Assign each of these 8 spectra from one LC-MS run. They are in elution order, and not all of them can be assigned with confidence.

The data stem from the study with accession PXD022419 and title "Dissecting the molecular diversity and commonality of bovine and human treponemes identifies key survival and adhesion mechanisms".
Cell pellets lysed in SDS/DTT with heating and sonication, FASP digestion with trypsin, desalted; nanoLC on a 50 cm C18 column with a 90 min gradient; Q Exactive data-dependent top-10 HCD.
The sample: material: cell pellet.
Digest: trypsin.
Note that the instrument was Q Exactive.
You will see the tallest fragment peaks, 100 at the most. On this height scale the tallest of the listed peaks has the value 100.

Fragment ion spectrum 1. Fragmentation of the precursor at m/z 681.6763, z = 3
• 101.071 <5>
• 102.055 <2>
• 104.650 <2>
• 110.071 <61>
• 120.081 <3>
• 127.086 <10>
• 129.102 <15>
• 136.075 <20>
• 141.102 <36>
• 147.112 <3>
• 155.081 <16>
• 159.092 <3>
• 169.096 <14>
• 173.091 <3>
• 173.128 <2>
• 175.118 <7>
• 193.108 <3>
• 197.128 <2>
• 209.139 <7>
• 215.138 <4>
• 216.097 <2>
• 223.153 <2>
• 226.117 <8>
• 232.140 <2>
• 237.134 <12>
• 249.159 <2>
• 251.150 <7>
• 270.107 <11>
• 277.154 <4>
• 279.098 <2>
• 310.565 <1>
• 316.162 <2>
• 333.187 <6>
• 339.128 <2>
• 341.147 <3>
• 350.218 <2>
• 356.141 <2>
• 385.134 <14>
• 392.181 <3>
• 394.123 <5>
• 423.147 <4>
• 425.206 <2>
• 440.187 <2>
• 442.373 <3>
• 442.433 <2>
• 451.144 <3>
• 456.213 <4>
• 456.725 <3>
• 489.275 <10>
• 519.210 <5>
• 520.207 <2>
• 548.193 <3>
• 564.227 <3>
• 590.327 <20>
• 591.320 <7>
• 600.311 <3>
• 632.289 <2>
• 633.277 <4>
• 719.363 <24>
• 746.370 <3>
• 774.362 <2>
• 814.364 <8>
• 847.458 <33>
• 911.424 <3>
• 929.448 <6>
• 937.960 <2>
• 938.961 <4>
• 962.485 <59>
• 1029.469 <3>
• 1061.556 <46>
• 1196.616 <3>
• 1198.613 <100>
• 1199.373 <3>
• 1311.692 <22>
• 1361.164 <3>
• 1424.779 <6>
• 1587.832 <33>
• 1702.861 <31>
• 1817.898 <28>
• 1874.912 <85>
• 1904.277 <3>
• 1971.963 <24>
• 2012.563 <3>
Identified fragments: {"175.118": "y1", "232.140": "y2", "333.187": "y3", "489.275": "y5", "590.327": "y6", "719.363": "y7", "847.458": "y8", "962.485": "y9", "1061.556": "y10", "1198.613": "y11", "1311.692": "y12", "1424.779": "y13", "1587.832": "y14", "1702.861": "y15", "1817.898": "y16", "1874.912": "y17", "937.960": "y17²⁺", "1971.963": "y18", "169.096": "b2", "226.117": "b3", "341.147": "b4", "316.162": "y3-NH3", "929.448": "y17-NH3²⁺", "141.102": "a2", "127.086": "int. PG-CO", "155.081": "int. PG", "209.139": "int. HV-CO", "223.153": "int. LH-CO", "237.134": "int. HV", "249.159": "int. YL-CO", "251.150": "int. LH", "270.107": "int. PGN[Deamidated]", "277.154": "int. YL", "279.098": "int. DY", "350.218": "int. LHV", "385.134": "int. PGN[Deamidated]D", "392.181": "int. DYL", "394.123": "int. N[Deamidated]DY", "451.144": "int. GN[Deamidated]DY", "548.193": "int. PGN[Deamidated]DY", "102.055": "immonium E", "110.071": "immonium H", "136.075": "immonium Y"}
Best match: APGN[Deamidated]DYLLHVDKETGVTGR [99%]
Modifications: deamidation on N4
Molecular formula: C88H139N25O31
Backbone bonds with an ion: 17 of 18

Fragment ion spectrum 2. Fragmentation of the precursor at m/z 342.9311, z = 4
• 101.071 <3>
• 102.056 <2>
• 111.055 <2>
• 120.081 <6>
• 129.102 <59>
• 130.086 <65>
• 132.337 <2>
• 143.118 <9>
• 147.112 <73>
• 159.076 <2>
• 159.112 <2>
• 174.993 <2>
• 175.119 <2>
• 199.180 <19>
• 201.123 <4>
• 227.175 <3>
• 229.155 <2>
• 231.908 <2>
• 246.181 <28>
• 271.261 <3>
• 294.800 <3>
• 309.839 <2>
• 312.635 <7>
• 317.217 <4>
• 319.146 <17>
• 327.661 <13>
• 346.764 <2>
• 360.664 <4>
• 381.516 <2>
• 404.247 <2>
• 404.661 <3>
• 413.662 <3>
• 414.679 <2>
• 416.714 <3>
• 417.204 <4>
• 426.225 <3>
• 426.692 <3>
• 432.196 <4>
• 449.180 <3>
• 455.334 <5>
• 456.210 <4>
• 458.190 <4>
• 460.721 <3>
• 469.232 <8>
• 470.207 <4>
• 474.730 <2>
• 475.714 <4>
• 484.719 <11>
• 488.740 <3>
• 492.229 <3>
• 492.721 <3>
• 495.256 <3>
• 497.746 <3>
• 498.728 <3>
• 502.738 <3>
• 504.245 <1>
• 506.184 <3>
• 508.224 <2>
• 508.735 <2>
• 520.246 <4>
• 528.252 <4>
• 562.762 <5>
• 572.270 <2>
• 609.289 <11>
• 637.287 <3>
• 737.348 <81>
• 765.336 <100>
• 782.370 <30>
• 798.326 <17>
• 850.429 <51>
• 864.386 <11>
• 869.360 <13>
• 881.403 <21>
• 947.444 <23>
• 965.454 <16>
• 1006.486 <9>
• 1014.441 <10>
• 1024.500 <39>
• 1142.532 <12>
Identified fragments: {"147.112": "y1", "246.181": "y2", "317.217": "y3", "159.112": "y3²⁺", "404.247": "y4", "528.252": "y10²⁺", "1142.532": "y11", "227.175": "b2", "637.287": "b6", "765.336": "b7", "965.454": "b9", "129.102": "y1-H2O", "130.086": "y1-NH3", "229.155": "y2-NH3", "881.403": "y8-H2O", "562.762": "y11-H2O²⁺", "947.444": "b9-H2O", "199.180": "a2", "609.289": "a6", "737.348": "a7", "159.076": "int. SA", "201.123": "int. LS", "101.071": "immonium Q"}
Best match: LLSGVEQISSAVK and a calcium ion in place of two protons (+37.947 Da), position not fixed by the fragments [90%]

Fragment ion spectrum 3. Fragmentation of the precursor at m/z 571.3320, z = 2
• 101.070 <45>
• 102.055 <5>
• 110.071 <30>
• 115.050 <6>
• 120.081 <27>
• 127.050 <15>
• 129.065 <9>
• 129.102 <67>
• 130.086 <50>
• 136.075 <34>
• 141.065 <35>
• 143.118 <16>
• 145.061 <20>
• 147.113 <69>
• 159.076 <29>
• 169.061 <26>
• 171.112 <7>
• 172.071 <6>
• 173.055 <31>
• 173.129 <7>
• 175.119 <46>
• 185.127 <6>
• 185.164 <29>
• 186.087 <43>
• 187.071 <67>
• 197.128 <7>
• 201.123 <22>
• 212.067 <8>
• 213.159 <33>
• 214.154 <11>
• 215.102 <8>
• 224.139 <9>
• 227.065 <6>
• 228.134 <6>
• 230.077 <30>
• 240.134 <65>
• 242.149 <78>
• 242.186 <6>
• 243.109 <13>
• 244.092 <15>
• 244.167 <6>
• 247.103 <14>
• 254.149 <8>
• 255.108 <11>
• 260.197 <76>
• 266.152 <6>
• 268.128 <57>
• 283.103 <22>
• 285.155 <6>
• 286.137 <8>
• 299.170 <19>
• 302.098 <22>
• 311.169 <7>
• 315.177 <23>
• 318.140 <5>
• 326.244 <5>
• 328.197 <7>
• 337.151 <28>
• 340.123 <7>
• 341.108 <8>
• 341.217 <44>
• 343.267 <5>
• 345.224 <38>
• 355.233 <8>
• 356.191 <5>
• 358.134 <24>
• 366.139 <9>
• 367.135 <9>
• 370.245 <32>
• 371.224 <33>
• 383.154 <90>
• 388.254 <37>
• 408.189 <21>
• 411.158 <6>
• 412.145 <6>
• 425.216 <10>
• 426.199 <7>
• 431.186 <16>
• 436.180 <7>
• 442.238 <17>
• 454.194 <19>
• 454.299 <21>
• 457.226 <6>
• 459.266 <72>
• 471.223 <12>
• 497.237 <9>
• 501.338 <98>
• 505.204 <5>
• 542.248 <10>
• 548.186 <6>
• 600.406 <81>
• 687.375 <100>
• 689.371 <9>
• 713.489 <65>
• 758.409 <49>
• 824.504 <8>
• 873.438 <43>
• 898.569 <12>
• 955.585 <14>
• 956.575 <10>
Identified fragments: {"147.113": "y1", "260.197": "y2", "388.254": "y3", "501.338": "y4", "600.406": "y5", "713.489": "y6", "898.569": "y8", "955.585": "y9", "187.071": "b2", "244.092": "b3", "129.102": "y1-H2O", "130.086": "y1-NH3", "242.186": "y2-H2O", "370.245": "y3-H2O", "371.224": "y3-NH3", "169.061": "b2-H2O", "227.065": "b3-NH3", "283.103": "b4-H2O", "411.158": "b5-H2O", "412.145": "b5-NH3", "159.076": "a2", "230.077": "int. N[Deamidated]GG", "243.109": "int. GGQ", "299.170": "int. GQL", "326.244": "int. LVL", "341.217": "int. QLV", "355.233": "int. LQL", "356.191": "int. GGQL", "358.134": "int. N[Deamidated]GGQ", "454.299": "int. QLVL", "101.070": "immonium Q"}
Best match: AN[Deamidated]GGQLVLQLK [85%]
Modifications: deamidation on N2
Molecular formula: C50H88N14O16
Backbone bonds with an ion: 8 of 10

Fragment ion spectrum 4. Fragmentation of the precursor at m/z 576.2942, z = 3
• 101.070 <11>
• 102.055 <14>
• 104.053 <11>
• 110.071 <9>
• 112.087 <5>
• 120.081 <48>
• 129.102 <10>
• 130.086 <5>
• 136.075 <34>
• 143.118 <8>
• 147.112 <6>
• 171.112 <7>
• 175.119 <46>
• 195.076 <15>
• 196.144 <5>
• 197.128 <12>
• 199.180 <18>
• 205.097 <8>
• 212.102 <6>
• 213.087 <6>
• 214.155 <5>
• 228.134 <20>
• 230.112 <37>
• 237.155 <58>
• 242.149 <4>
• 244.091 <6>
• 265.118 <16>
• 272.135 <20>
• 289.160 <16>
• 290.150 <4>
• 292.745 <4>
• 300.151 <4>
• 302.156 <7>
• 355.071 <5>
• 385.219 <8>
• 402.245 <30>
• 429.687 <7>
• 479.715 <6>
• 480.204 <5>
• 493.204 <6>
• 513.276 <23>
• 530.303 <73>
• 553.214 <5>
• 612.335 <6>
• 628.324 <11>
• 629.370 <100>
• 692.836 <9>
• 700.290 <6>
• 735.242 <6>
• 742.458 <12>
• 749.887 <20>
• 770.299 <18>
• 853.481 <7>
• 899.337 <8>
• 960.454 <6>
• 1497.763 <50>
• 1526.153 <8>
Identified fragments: {"175.119": "y1", "289.160": "y2", "402.245": "y3", "530.303": "y4", "629.370": "y5", "742.458": "y6", "628.324": "y10²⁺", "692.836": "y11²⁺", "1497.763": "y12", "230.112": "b2", "272.135": "y2-NH3", "385.219": "y3-NH3", "513.276": "y4-NH3", "212.102": "b2-H2O", "213.087": "b2-NH3", "214.155": "int. QL-CO", "228.134": "int. VQ", "242.149": "int. QL", "101.070": "immonium Q", "102.055": "immonium E", "112.087": "immonium R-NH3", "120.081": "immonium F"}
Best match: TQLETFNEIVQLNR + a sodium ion in place of a proton (+21.982 Da) (site open) [90%]

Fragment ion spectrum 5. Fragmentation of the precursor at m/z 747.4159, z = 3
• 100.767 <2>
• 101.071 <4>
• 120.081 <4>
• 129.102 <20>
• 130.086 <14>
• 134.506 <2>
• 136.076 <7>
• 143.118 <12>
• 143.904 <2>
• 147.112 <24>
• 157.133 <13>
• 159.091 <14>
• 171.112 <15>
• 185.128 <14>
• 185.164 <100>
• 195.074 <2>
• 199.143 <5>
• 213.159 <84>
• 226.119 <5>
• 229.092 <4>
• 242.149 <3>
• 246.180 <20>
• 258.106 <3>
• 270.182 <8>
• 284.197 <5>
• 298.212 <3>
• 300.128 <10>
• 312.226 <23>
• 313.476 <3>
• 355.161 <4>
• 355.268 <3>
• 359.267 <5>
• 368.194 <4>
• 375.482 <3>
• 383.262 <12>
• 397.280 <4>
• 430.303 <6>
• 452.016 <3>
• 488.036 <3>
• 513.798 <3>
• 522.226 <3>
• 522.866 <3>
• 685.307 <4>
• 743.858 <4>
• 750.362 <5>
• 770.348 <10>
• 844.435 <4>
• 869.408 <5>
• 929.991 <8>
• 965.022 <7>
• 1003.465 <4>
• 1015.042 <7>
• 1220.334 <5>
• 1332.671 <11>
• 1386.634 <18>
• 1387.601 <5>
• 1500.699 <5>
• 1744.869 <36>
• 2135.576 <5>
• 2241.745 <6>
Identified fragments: {"147.112": "y1", "246.180": "y2", "359.267": "y3", "430.303": "y4", "1332.671": "y12", "844.435": "y16²⁺", "1744.869": "y17", "965.022": "y19²⁺", "213.159": "b2", "312.226": "b3", "383.262": "b4", "129.102": "y1-H2O", "130.086": "y1-NH3", "185.164": "a2", "355.268": "a4", "143.118": "int. VA-CO", "157.133": "int. AL-CO", "171.112": "int. VA", "185.128": "int. AL", "199.143": "int. VV", "226.119": "int. PQ", "229.092": "int. NN", "242.149": "int. QL", "270.182": "int. VVA", "284.197": "int. VAL", "298.212": "int. LAL", "300.128": "int. GGNA", "397.280": "int. LALV", "101.071": "immonium Q"}
Best match: IVVALGGNALGNNPQEQLALVK, carrying a sodium ion in place of a proton (+21.982 Da) at an undetermined site [40%]

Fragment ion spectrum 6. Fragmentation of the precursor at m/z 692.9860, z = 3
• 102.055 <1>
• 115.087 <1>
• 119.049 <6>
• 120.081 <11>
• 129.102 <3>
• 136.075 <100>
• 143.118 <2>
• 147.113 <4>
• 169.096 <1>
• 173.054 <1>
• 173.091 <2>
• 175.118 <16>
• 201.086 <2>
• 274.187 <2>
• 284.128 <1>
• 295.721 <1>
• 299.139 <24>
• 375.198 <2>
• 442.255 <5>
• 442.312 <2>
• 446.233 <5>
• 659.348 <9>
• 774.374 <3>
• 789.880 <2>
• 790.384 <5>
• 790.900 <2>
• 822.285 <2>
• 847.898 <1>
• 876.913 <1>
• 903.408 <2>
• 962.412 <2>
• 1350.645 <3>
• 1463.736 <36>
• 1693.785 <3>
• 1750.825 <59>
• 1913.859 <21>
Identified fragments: {"175.118": "y1", "375.198": "y3", "446.233": "y4", "659.348": "y6", "774.374": "y7", "1350.645": "y13", "1463.736": "y14", "789.880": "y15²⁺", "1693.785": "y16", "1750.825": "y17", "1913.859": "y18", "299.139": "a2", "173.054": "int. GD", "173.091": "int. AE-CO", "201.086": "int. AE", "102.055": "immonium E", "136.075": "immonium Y"}
Best match: YYGDDIAAVIAEDNVAAER plus a sodium ion in place of a proton (+21.982 Da), site not determined [90%]

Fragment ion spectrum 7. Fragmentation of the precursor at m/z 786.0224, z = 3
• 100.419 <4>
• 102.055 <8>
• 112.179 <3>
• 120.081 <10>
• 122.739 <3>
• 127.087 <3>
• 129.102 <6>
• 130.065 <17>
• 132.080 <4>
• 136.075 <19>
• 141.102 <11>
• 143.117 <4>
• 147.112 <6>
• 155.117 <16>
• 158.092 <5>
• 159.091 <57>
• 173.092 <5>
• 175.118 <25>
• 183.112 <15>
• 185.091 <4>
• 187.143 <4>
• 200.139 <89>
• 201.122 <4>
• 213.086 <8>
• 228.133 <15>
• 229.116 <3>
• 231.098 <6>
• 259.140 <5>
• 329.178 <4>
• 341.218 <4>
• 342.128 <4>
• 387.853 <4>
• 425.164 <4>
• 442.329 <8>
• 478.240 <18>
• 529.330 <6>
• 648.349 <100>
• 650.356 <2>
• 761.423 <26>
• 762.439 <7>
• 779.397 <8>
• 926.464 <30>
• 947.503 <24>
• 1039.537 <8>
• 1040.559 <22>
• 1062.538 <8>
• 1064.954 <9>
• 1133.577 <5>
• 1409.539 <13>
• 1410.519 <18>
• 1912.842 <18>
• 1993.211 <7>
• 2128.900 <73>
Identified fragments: {"175.118": "y1", "478.240": "y4", "648.349": "y6", "761.423": "y7", "947.503": "y8", "1062.538": "y9", "1133.577": "y10", "1912.842": "y17", "2128.900": "y19", "1064.954": "y19²⁺", "228.133": "b2", "329.178": "b3", "1409.539": "b13", "158.092": "y1-NH3", "259.140": "y2-NH3", "200.139": "a2", "173.092": "int. AT", "185.091": "int. PS", "102.055": "immonium E", "159.091": "immonium W"}
Best match: NITDNTPSNDEADWIGIMATR plus a sodium ion in place of a proton (+21.982 Da), site not determined [90%]

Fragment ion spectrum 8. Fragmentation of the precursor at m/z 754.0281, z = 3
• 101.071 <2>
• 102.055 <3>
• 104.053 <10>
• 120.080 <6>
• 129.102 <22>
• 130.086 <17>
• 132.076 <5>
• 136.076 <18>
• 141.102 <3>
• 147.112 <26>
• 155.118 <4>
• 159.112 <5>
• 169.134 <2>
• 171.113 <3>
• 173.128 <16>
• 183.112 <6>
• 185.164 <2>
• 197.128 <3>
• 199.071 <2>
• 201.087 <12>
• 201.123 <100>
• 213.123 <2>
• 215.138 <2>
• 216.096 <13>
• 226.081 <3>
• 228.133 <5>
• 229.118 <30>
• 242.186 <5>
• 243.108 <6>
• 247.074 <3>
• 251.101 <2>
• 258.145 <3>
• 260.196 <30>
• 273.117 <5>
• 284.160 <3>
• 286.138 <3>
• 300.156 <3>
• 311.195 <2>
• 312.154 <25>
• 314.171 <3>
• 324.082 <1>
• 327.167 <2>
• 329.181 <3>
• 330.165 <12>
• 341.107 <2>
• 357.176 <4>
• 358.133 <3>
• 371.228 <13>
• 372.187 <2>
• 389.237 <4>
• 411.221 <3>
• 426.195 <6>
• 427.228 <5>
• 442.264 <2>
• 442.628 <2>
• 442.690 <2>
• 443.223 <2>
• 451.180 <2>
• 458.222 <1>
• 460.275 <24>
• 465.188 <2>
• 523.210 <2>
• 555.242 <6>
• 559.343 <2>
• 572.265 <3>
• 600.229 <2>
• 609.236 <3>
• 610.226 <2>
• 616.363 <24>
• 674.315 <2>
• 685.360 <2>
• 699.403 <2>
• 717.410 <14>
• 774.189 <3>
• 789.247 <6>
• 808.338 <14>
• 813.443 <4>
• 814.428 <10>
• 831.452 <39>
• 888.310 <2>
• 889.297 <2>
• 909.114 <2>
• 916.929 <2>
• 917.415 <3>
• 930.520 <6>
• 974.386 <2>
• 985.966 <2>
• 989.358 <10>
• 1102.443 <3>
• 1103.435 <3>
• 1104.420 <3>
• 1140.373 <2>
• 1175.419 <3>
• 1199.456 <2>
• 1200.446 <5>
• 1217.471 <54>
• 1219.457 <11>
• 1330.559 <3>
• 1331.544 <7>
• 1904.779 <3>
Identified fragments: {"147.112": "y1", "260.196": "y2", "389.237": "y3", "460.275": "y4", "559.343": "y5", "616.363": "y6", "717.410": "y7", "831.452": "y8", "930.520": "y9", "229.118": "b2", "330.165": "b3", "808.338": "b7", "1102.443": "b9", "1217.471": "b10", "1330.559": "b11", "129.102": "y1-H2O", "130.086": "y1-NH3", "242.186": "y2-H2O", "371.228": "y3-H2O", "442.264": "y4-H2O", "699.403": "y7-H2O", "813.443": "y8-H2O", "814.428": "y8-NH3", "312.154": "b3-H2O", "411.221": "b4-H2O", "1199.456": "b10-H2O", "1200.446": "b10-NH3", "201.123": "a2", "171.113": "int. VA", "197.128": "int. LT-H2O", "201.087": "int. AE", "215.138": "int. LT", "216.096": "int. NT", "228.133": "int. GVA", "243.108": "int. NQ", "247.074": "int. MD", "258.145": "int. TGV", "273.117": "int. NTG", "300.156": "int. VAE", "314.171": "int. AEL", "329.181": "int. TGVA", "357.176": "int. GVAE", "372.187": "int. VNTG", "443.223": "int. TVNQ", "101.071": "immonium Q", "102.055": "immonium E", "104.053": "immonium M", "136.076": "immonium Y"}
Best match: DLTVNQDYMDLVNTGVAELK and a sodium ion in place of a proton (+21.982 Da), position not fixed by the fragments [90%]